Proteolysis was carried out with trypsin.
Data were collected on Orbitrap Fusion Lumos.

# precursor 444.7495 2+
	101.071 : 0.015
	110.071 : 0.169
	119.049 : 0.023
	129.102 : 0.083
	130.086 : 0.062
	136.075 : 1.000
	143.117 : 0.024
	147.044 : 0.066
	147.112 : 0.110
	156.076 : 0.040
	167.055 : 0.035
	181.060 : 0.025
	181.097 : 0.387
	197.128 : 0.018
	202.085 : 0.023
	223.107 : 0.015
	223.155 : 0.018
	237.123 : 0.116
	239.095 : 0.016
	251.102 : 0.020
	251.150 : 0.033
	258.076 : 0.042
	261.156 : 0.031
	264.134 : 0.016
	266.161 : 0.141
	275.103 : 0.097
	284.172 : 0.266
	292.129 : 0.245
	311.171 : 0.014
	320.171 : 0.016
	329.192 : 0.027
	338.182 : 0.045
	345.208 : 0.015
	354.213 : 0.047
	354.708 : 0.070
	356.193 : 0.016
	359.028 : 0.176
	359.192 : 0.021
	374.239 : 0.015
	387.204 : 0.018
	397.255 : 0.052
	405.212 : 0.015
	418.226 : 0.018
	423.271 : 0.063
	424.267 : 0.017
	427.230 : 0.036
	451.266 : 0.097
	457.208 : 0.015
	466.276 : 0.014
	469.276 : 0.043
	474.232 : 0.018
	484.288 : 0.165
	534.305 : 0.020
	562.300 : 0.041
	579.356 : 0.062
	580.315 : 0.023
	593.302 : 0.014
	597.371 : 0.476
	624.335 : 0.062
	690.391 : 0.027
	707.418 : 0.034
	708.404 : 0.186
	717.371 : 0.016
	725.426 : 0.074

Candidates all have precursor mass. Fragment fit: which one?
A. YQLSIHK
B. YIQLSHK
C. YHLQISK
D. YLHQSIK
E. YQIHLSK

A, peptide YQLSIHK. Number of matched b and y ions: 8 for A, 5 for B, 2 for C, 2 for D and 6 for E.

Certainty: 99%
Annotated peaks: 147.112 -> y1, 284.172 -> y2, 397.255 -> y3, 484.288 -> y4, 597.371 -> y5, 725.426 -> y6, 292.129 -> b2, 405.212 -> b3, 129.102 -> y1-H2O, 130.086 -> y1-NH3, 266.161 -> y2-H2O, 466.276 -> y4-H2O, 579.356 -> y5-H2O, 707.418 -> y6-H2O, 708.404 -> y6-NH3, 354.213 -> y6-H2O(2+), 354.708 -> y6-NH3(2+), 275.103 -> b2-NH3, 387.204 -> b3-H2O, 474.232 -> b4-H2O, 264.134 -> a2, 223.155 -> internal IH-CO, 251.150 -> internal IH, 320.171 -> internal SIH-H2O, 338.182 -> internal SIH, 451.266 -> internal LSIH, 101.071 -> Imm-Q, 110.071 -> Imm-H, 136.075 -> Imm-Y